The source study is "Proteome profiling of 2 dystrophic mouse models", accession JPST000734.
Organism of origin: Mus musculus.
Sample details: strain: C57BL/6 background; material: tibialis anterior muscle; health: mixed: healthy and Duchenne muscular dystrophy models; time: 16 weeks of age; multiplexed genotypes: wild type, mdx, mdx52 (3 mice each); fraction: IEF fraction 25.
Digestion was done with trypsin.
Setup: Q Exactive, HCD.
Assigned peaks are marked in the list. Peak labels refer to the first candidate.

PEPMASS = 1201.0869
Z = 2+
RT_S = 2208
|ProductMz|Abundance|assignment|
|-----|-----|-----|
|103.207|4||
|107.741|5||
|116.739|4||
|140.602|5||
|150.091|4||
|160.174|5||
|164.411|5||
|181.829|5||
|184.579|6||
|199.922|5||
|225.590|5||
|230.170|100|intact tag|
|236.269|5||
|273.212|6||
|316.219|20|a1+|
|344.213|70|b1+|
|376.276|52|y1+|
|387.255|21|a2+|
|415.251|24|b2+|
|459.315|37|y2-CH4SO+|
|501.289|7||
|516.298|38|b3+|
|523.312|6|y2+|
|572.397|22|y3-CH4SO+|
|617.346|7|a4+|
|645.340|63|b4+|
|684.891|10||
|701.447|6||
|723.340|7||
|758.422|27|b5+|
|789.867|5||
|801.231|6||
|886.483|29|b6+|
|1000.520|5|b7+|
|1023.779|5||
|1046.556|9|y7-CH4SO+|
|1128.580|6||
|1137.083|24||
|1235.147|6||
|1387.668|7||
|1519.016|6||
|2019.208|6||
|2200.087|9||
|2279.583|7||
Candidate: [TMT6plex]-NATELQNSGM[Oxidation]SEEELM[Oxidation]K[TMT6plex] (0.99)
Mods: a TMT 6/10/11-plex tag on the N-terminus, oxidation on M10, oxidation on M16 and a TMT 6/10/11-plex tag on K17
Error: +1.6 ppm
Explained intensity: 74%
Cleavages seen: 9 of 16
Protein: Peroxisomal biogenesis factor 19 (Pex19, Q8VCI5)
Organism: Mus musculus
Precursor neutral mass: 2400.159 Da